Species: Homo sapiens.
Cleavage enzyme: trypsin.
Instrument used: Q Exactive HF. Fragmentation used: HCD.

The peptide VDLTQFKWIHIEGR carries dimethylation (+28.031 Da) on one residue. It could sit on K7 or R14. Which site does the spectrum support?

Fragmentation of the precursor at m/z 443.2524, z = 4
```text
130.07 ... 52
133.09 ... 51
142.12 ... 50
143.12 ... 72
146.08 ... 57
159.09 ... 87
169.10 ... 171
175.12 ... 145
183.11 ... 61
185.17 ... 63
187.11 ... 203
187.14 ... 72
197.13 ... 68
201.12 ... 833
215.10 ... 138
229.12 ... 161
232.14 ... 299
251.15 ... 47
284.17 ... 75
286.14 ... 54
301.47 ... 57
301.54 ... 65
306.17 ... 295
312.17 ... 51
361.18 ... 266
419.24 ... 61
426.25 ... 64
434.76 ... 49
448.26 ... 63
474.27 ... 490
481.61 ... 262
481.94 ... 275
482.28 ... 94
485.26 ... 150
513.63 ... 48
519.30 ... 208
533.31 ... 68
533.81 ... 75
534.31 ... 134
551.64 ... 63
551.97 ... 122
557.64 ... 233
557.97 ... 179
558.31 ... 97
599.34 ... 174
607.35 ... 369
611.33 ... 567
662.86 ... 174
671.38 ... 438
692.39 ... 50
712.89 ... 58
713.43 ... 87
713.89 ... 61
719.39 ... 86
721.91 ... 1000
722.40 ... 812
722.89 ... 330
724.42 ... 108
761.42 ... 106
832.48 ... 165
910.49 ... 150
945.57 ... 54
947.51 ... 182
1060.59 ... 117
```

The site is K7, that is, VDLTQFK[+28.0313]WIHIEGR. A modification at K7 accounts for y2 at 232.14, y4 at 474.27 and y5 at 611.33, whereas one at R14 does not.

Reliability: very likely, 90%
Explained peaks: 159.09 (immonium W), 175.12 (y1), 187.11 (a2), 201.12 (internal DL-CO), 215.10 (b2), 229.12 (internal DL), 232.14 (y2), 306.17 (y5++), 361.18 (y3), 474.27 (y4), 481.61 (y11+++), 481.94 (y11+++ 13C), 519.30 (y12+++), 533.31 (internal TQFK[+28.0313]), 533.81 (y8++), 557.64 (y13+++), 607.35 (y9++), 611.33 (y5), 662.86 (y10-NH3++), 671.38 (y10++), 712.89 (y11-H2O++), 721.91 (y11++), 724.42 (y6), 761.42 (b12-NH3++), 910.49 (y7)